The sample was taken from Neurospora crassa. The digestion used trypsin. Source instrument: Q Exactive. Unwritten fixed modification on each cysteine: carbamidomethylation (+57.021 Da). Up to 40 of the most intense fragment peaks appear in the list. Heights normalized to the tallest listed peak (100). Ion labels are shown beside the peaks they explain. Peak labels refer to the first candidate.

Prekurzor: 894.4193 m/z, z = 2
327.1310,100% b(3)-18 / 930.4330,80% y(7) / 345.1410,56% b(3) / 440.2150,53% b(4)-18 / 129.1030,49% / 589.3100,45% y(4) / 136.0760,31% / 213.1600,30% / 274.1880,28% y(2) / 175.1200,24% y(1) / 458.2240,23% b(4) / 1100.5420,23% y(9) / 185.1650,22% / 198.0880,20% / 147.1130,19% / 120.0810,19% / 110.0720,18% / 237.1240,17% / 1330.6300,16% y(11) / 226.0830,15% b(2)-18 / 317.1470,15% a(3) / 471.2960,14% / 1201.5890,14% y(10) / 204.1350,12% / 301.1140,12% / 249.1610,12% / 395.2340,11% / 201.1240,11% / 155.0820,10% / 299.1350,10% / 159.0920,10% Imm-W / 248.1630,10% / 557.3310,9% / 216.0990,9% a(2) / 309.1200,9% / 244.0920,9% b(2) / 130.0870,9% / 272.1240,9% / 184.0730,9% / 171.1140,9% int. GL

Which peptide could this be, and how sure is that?
[+42.0106]-SNTIETGLPEDWEVR
Match probability: 90%

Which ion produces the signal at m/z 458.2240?
The peak at m/z 458.2240 belongs to b(4), i.e. the first 4 residues (SNTI), charge 1+.

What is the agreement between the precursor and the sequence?
Taking 894.4260 as the calculated m/z, the error equals -7.4 ppm.

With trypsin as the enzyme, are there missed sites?
Missed cleavages: none.

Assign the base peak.
mz=327.1310; ion=b(3)-18; description=the first 3 residues (SNT), charge 1+ after loss of water